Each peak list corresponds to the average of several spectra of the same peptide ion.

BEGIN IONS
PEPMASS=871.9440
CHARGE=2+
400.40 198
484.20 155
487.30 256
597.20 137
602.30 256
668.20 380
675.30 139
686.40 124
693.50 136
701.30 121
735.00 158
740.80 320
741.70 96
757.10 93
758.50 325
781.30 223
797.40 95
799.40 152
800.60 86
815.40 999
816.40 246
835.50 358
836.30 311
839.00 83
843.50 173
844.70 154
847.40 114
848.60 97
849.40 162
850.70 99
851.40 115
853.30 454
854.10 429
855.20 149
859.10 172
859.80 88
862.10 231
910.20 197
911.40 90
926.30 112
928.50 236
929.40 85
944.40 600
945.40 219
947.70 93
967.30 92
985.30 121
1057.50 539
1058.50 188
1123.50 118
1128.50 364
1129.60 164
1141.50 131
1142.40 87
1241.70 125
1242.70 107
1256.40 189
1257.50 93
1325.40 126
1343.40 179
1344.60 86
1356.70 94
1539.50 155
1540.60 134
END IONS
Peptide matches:
1. EGSLDLALEGGVDSPVGK | 0.99
Chemical formula: C74H123N19O29 | Backbone bonds with an ion: 11 of 17 | Order not fixed by the main ion series: E1-L4, P15-K18
Explained peaks:
400.40 → y4
487.30 → y5
602.30 → y6
701.30 → y7
758.50 → y8
815.40 → y9
944.40 → y10
1057.50 → y11
1128.50 → y12
1241.70 → y13
1356.70 → y14
686.40 → b7
799.40 → b8
928.50 → b9
985.30 → b10
1141.50 → b12
1256.40 → b13
797.40 → y9-H2O
484.20 → b5-H2O
597.20 → b6-H2O
668.20 → b7-H2O
781.30 → b8-H2O
967.30 → b10-H2O
1123.50 → b12-H2O
800.60 → b8 isotope
816.40 → y9 isotope
929.40 → b9 isotope
945.40 → y10 isotope
1058.50 → y11 isotope
1129.60 → y12 isotope
1142.40 → b12 isotope
1242.70 → y13 isotope
1257.50 → b13 isotope

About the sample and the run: The sample was obtained from Rattus norvegicus. Fragmentation = CID. Low-resolution MS/MS; allow 0.5 m/z on fragment masses.